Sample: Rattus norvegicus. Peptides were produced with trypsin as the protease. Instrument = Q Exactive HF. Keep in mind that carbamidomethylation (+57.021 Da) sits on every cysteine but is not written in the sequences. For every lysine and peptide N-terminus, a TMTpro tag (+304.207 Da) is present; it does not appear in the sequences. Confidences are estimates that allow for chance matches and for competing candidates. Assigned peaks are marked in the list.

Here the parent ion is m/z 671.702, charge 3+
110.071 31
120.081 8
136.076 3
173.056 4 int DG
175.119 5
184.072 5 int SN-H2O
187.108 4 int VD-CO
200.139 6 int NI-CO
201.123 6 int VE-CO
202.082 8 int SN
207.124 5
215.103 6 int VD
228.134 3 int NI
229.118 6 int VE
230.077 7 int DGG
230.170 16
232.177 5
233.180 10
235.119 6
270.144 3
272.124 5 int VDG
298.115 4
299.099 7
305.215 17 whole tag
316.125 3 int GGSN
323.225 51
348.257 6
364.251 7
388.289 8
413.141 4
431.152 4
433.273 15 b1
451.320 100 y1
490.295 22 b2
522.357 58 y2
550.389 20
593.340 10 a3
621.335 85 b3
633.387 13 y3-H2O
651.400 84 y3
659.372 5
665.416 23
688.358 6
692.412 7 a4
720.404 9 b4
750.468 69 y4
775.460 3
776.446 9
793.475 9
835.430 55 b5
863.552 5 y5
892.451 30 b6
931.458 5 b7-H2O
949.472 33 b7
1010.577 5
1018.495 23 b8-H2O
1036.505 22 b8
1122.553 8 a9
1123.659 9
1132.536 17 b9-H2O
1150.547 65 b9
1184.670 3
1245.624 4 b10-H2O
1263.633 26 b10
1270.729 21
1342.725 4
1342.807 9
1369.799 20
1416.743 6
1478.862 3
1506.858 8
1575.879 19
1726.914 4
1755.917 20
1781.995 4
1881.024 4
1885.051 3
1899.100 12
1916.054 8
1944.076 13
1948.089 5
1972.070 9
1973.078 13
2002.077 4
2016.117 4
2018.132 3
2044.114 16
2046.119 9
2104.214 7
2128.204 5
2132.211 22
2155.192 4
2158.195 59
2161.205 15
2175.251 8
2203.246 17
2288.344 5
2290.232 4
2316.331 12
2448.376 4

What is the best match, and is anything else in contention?
- QGMVDGGSNIVEAK (confident, 99%)